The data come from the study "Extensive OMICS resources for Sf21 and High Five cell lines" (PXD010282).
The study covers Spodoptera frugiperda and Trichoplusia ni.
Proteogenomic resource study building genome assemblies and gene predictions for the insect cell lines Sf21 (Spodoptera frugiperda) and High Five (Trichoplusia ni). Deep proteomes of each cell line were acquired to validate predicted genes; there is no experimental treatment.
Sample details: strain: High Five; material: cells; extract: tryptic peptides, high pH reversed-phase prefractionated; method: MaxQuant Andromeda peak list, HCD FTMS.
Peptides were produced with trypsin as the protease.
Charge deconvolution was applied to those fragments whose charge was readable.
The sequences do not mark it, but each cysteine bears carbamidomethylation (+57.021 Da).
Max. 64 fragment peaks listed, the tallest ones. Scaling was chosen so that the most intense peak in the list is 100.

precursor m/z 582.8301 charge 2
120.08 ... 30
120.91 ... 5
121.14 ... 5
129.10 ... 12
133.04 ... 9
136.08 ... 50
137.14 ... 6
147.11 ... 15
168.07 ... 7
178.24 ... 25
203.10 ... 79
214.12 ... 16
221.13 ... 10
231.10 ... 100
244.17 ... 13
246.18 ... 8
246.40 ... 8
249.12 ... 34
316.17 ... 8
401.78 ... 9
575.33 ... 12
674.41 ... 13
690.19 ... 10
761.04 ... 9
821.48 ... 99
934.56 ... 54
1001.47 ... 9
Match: TEIFDSILVK
Estimated confidence: firm
Elemental formula: C54H89N11O17; Monoisotopic mass: 1163.6438 Da; Explained intensity: 63%; Bonds covered: 5 of 9; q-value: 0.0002; Source protein: Dapper homolog 3-like (LOC113498814, A0A7E5W373)
Fragment matches: immonium F 120.08, y1-H2O+ 129.10, y1+ 147.11, a2+ 203.10, b2+ 231.10, y2+ 246.18, y6+ 674.41, y7+ 821.48, y8+ 934.56